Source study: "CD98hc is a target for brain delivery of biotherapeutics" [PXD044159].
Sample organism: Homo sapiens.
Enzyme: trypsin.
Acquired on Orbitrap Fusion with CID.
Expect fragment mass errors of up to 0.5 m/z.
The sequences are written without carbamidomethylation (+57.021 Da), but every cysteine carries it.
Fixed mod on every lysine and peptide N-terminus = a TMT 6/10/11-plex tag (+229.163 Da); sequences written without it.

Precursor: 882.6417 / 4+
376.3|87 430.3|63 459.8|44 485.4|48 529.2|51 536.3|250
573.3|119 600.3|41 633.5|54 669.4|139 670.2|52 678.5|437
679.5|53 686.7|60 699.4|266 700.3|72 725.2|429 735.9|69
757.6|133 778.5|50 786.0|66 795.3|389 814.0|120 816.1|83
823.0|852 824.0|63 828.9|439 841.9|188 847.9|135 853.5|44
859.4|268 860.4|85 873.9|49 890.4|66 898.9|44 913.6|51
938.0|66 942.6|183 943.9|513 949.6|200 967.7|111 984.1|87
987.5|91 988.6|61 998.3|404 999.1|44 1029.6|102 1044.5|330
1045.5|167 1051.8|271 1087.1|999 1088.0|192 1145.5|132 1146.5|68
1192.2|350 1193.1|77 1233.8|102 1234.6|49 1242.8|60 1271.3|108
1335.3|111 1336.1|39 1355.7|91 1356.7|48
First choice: CRPCDCHEAGTAPGVCDPLTGQCYCK, probability 0.99
Molecular formula: C137[13C]8H229N41[15N]2O47S6 | Calculated mass: 3526.5384 Da | Error: -0.2 ppm | Share of listed intensity explained: 81% | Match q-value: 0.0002 | From protein: Laminin subunit alpha-5 (LAMA5, O15230) | Residues: 1574-1599 | Protein's organism: Homo sapiens | Observed mass: 3526.538 Da | Stretches of unproven order: C1-D5, C6-A12, P13-V15
Ions assigned:
* 376.3 = y1
* 430.3 = y4++
* 459.8 = b5++
* 529.2 = b2-NH3
* 536.3 = y2
* 573.3 = y7++
* 678.5 = y9++
* 699.4 = y3
* 700.3 = y3 isotope
* 725.2 = b17+++
* 735.9 = y10++
* 757.6 = b18+++
* 795.3 = b19+++
* 816.1 = y11++
* 823.0 = b12++
* 828.9 = b20+++
* 847.9 = b21+++
* 859.4 = y4
* 860.4 = y4 isotope
* 942.6 = y14++
* 943.9 = b23+++
* 949.6 = b15++
* 987.5 = y5
* 988.6 = y5 isotope
* 998.3 = b24+++
* 1029.6 = b16++
* 1044.5 = y6
* 1045.5 = y6 isotope
* 1051.8 = b25+++
* 1087.1 = b17++
* 1145.5 = y7
* 1146.5 = y7 isotope
* 1192.2 = b19++
* 1242.8 = b20++
* 1271.3 = b21++
* 1335.3 = b22++
* 1355.7 = y9
* 1356.7 = y9 isotope